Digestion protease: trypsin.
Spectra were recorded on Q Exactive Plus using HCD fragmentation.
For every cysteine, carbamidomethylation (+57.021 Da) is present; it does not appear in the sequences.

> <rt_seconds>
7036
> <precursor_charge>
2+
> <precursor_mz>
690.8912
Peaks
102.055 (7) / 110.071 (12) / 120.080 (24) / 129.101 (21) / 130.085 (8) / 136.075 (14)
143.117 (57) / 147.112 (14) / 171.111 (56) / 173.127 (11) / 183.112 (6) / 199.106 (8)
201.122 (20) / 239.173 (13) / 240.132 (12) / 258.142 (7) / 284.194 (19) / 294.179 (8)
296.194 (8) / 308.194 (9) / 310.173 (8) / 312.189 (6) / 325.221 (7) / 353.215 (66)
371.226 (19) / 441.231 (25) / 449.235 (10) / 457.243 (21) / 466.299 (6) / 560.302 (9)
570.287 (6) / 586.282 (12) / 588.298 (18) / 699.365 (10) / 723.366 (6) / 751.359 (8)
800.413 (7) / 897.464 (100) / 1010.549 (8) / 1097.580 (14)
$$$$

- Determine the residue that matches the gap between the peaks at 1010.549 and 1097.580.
  The spacing comes out at 87.031. That corresponds to serine (S), residue mass 87.032.

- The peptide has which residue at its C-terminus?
  Lysine, symbol K.

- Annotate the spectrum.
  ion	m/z
y1 +K	147.112
y2 +Y	310.173
y3 +F	457.243
y4 +E	586.282
y5 +L	699.365
y6 +T	800.413
y7 +P	897.464
y7++	449.235
y8 +I	1010.549
y9 +S	1097.580
b2 +GI	171.111
b3 +L	284.194
b4 +S	371.226
y1-H2O	129.101
y1-NH3	130.085
b4-H2O	353.215
b5-H2O	466.299
a2	143.117
internal-LS-CO	173.127
internal-LS-H2O	183.112
internal-PT	199.106
internal-LS	201.122
internal-IPT-H2O	294.179
internal-IPT	312.189
internal-PTLE	441.231
internal-PTLEF	588.298
internal-PTLEFY	751.359
E immonium	102.055
F immonium	120.080
Y immonium	136.075

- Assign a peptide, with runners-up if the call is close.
  GILSIPTLEFYK
Match probability: 0.99